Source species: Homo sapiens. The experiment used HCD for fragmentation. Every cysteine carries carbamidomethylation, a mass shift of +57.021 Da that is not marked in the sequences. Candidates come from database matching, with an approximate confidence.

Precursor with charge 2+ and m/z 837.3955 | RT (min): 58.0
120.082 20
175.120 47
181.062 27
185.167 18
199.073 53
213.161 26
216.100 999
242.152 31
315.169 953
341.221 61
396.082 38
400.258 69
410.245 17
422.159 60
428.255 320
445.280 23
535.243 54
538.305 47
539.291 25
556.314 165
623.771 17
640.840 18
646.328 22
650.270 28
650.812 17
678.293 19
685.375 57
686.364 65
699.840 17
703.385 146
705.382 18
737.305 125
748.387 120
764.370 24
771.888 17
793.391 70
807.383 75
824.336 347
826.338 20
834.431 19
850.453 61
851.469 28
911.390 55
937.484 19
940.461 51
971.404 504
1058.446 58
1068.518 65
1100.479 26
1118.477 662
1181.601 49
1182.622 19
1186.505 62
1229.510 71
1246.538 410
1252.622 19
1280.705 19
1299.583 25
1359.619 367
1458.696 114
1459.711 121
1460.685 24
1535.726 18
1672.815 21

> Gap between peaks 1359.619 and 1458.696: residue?
The separation is 99.077, consistent with valine (V) at residue mass 99.068.

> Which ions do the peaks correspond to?
1118.477 (y9); 1246.538 (y10 +Q); 623.771 (y10²⁺); 1359.619 (y11 +L); 1458.696 (y12 +V); 216.100 (b2 +SQ); 315.169 (b3 +V); 428.255 (b4 +L); 556.314 (b5 +Q); 703.385 (b6 +F); 850.453 (b7 +F); 937.484 (b8 +S); 1252.622 (b11 +SDI); 1100.479 (y9-H2O); 1229.510 (y10-NH3); 199.073 (b2-NH3); 410.245 (b4-H2O); 538.305 (b5-H2O); 539.291 (b5-NH3); 685.375 (b6-H2O); 686.364 (b6-NH3); 400.258 (a4); 185.167 (internal-VL-CO); 213.161 (internal-VL); 242.152 (internal-LQ); 341.221 (internal-QVL); 120.082 (imm F); 1459.711 (y12 13C)

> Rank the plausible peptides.
SQVLQFFSSDICRS, 90%